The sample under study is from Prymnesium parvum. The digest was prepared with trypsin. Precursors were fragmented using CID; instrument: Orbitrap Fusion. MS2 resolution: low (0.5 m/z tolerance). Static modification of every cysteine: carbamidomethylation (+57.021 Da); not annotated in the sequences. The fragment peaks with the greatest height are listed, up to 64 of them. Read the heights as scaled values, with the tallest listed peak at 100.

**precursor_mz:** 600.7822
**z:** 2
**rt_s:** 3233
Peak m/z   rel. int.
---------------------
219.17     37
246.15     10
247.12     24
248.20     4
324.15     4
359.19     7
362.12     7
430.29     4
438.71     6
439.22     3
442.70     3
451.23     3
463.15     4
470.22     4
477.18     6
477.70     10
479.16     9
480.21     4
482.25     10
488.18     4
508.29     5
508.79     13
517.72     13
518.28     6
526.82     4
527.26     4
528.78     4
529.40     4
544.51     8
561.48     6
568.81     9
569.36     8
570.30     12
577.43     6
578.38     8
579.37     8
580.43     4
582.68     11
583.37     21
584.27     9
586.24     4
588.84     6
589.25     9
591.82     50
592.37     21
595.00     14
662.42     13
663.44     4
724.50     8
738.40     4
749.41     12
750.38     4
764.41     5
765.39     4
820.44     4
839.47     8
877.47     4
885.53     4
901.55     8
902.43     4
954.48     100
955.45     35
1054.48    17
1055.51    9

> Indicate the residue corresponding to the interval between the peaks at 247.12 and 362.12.
Measured gap 115.00 versus residue mass 115.03: a match to aspartate (D).

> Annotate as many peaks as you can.
m/z 246.15: y2 +VK
m/z 359.19: y3 +L
m/z 430.29: y4 +A
m/z 577.43: y5 +M[+15.9949]
m/z 724.50: y6 +M[+15.9949]
m/z 839.47: y7 +D
m/z 954.48: y8 +D
m/z 477.70: y8++
m/z 527.26: y9++ +V
m/z 247.12: b2 +FV
m/z 362.12: b3 +D
m/z 477.18: b4 +D
m/z 1054.48: b9
m/z 219.17: a2
m/z 591.82: precursor-H2O++
m/z 1055.51: b9 isotope

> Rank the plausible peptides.
FVDDM[+15.9949]M[+15.9949]ALVK
Chance of being right: 99%
Could also be: none